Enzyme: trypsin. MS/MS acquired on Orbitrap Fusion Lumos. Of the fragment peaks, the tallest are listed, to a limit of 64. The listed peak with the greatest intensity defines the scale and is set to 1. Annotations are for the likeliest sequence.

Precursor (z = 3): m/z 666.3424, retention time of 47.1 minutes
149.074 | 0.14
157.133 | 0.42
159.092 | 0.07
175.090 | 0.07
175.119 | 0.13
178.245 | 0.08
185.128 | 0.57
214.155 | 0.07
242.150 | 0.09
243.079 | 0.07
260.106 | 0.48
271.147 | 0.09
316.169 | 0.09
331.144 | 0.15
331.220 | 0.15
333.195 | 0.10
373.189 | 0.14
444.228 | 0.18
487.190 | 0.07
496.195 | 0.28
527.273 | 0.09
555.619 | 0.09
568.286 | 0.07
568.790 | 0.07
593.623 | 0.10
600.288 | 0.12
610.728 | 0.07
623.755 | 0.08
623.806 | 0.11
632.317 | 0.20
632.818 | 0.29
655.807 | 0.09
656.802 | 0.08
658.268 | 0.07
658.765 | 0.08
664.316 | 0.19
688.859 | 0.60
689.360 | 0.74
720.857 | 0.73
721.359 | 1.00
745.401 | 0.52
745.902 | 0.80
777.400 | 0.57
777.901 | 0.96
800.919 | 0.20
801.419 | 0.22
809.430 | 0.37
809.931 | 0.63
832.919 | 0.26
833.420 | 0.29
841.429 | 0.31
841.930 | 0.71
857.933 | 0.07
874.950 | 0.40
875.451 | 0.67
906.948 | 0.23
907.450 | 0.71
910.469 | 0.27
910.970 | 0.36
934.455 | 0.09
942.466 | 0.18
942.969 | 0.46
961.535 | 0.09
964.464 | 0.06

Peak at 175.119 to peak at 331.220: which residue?
For a gap of 156.101, the match is arginine (R), with residue mass 156.101.

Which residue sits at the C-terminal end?
Arginine (R)

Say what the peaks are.
* 175.119 = y1
* 331.220 = y2
* 600.288 = y10 2+
* 664.316 = y11 2+
* 720.857 = y12 2+
* 777.400 = y13 2+
* 841.429 = y14 2+
* 906.948 = y15 2+
* 942.466 = y16 2+
* 185.128 = b2
* 316.169 = b3
* 444.228 = b4
* 907.450 = y7-NH3
* 964.464 = y8-NH3
* 568.286 = y10-CH4SO 2+
* 632.317 = y11-CH4SO 2+
* 655.807 = y11-NH3 2+
* 688.859 = y12-CH4SO 2+
* 745.401 = y13-CH4SO 2+
* 809.430 = y14-CH4SO 2+
* 832.919 = y14-NH3 2+
* 874.950 = y15-CH4SO 2+
* 910.469 = y16-CH4SO 2+
* 157.133 = a2
* 260.106 = internal AGM
* 331.144 = internal AMQ
* 373.189 = internal MQI
* 568.790 = y10-CH4SO 2+ iso1
* 632.818 = y11-CH4SO 2+ iso1
* 689.360 = y12-CH4SO 2+ iso1
* 721.359 = y12 2+ iso1
* 745.902 = y13-CH4SO 2+ iso1
* 777.901 = y13 2+ iso1
* 809.931 = y14-CH4SO 2+ iso1
* 833.420 = y14-NH3 2+ iso1
* 875.451 = y15-CH4SO 2+ iso1
* 910.970 = y16-CH4SO 2+ iso1

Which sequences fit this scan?
#1 LAMQIIQM[Oxidation]AGMYLGERR: probable, 85%
#2 LAMQIIQMAGM[Oxidation]YLGERR: outside chance, 15%
The fragments leave the site open.

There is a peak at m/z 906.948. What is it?
It is y15 2+ at m/z 906.948: the last 15 residues (MQIIQMAGMYLGERR), charge 2+.

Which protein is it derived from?
DUF4840 domain-containing protein (CLI71_02015, A0A2A6EIA7), residues 168 to 184; the same sequence is also encoded elsewhere (other genes: 7).

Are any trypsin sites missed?
Yes, 1; the enzyme did not cut after R16.